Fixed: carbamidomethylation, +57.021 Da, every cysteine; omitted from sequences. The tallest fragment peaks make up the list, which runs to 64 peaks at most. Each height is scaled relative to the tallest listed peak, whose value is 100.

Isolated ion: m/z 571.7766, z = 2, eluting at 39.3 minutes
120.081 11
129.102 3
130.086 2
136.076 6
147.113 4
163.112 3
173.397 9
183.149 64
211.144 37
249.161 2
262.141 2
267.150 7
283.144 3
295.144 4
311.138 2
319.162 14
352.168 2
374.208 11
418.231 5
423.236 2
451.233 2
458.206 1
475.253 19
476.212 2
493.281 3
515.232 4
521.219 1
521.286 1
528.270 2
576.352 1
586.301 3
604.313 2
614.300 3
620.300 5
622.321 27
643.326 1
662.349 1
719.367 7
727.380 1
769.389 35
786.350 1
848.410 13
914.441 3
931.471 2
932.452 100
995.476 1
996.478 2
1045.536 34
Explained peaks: [(622.321, "b5"), (848.410, "y6"), (120.081, "Imm-F"), (719.367, "y5"), (267.150, "a2"), (620.300, "y4"), (295.144, "b2"), (604.313, "b5-18"), (996.478, "y7 M+1"), (995.476, "y7"), (521.219, "y3")]
Candidates: {"FFEVVCWR": "98%"}
Modifications: only the fixed ones; Intensity explained: 17%; Bonds covered: 5 of 7; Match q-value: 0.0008; Source protein: Single-stranded DNA-binding protein (ssb, A0A0D8FW67); Position in protein: 53-60

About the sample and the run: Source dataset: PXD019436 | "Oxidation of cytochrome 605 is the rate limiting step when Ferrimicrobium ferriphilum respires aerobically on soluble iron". Material from Ferrimicrobium acidiphilum DSM 19497 was analysed. The sample: run type: fraction series; strain: DSM 19497; material: cells; fraction: basic reverse phase fraction 04. Proteolysis was carried out with trypsin. The peptide ions were fragmented by HCD; the mass spectrometer was Orbitrap Fusion.